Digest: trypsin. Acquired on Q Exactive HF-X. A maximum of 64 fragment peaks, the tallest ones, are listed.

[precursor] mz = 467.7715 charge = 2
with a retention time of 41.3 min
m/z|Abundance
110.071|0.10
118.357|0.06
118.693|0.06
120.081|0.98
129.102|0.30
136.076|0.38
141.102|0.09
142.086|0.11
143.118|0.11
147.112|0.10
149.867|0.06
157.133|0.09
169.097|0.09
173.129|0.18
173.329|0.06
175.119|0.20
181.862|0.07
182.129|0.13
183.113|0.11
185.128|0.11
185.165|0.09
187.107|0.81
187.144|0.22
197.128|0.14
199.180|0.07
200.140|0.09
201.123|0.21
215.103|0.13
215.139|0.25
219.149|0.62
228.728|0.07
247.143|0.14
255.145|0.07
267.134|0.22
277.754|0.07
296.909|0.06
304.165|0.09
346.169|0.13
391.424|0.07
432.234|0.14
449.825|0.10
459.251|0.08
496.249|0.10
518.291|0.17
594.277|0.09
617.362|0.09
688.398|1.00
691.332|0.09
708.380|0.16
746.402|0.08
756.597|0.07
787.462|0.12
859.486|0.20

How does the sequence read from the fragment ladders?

Charge 2+ and m/z 467.7715 put the neutral mass of the precursor at 933.528 Da.

The y series is read from the C-terminus and starts from water plus a proton (19.018):
y1 175.119: +156.101 = R
y(n) 518.291: +343.172 = an open gap
y(n) 688.398: +170.107 = a gap consistent with A + V, or G + L/I
y(n) 787.462: +99.064 = V
Remainder from the last y ion to MH+: 147.07 = F

b series (read from the N-terminus; start 1.007, a proton):
b2 247.143: +246.136 = a gap consistent with F + V
b3 304.165: +57.022 = G

The complement of y 518.291 lies 113.09 from b 304.165: L/I

These singly charged ions give only part of the sequence: FVGL<343.172>R. L = Leu or Ile.

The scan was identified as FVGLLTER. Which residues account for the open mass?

343.172: LTE, 343.174 by calculation
The whole peptide comes to 933.528 Da, against 933.528 measured.

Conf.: strong, 95%
Peaks accounted for: 175.12 (y1), 518.29 (y4), 688.40 (y6), 787.46 (y7), 247.14 (b2), 304.17 (b3), 219.15 (a2), 459.25 (precursor-17(2+)), 120.08 (immonium F)